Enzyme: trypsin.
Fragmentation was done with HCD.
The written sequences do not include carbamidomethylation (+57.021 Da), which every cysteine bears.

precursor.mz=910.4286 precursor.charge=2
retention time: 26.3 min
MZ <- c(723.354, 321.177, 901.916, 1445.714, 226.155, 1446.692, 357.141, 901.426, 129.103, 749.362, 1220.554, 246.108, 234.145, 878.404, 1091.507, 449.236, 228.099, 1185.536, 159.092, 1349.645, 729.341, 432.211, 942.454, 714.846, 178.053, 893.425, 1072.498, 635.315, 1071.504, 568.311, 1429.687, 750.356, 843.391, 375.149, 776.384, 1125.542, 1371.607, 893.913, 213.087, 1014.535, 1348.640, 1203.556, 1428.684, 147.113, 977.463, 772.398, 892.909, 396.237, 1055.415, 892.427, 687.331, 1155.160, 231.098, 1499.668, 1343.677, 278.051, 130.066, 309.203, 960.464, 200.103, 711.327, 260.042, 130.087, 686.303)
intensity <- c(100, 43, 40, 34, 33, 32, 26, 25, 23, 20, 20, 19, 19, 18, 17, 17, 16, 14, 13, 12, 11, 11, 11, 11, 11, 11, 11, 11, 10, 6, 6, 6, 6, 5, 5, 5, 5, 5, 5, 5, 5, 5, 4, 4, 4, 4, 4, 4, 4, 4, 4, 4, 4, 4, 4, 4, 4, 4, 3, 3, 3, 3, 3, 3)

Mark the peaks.
y1 +K (147.113), y2 +S (234.145), y3 +S (321.177), y4 +Q (449.236), y5 +W (635.315), y6 +N (749.362), y7 +E (878.404), y8 +V (977.463), y9 +N (1091.507), y10 +E (1220.554), y11 +K (1348.640), y12 +P (1445.714), y12++ (723.354), b3 +SGT (246.108), b4 +E (375.149), b7 +PKE (729.341), b8 +N (843.391), b9 +V (942.454), b10 +E (1071.504), b11 +N (1185.536), b12 +W (1371.607), b12++ (686.303), b13 +Q (1499.668), b13++ (750.356), y1-H2O (129.103), y1-NH3 (130.087), y4-NH3 (432.211), y12-NH3 (1428.684), y12-NH3++ (714.846), b3-H2O (228.099), b4-H2O (357.141), b7-H2O (711.327), precursor-H2O++ (901.426), precursor-NH3++ (901.916), int. TE-H2O (213.087), int. PK (226.155), int. TE (231.098), int. PKENV (568.311), W immonium (159.092), y12-NH3 M+1 (1429.687)

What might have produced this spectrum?
SGTEPKENVENWQSSK
ID confidence: 99%

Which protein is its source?
Pre-mRNA cleavage complex 2 protein Pcf11 (PCF11, O94913), residues 577 to 592.

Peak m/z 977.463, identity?
You are looking at y8 at m/z 977.463, which corresponds to the last 8 residues (VENWQSSK), charge 1+.

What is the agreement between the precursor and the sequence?
Taking 910.4265 as the calculated m/z, the error equals +2.3 ppm.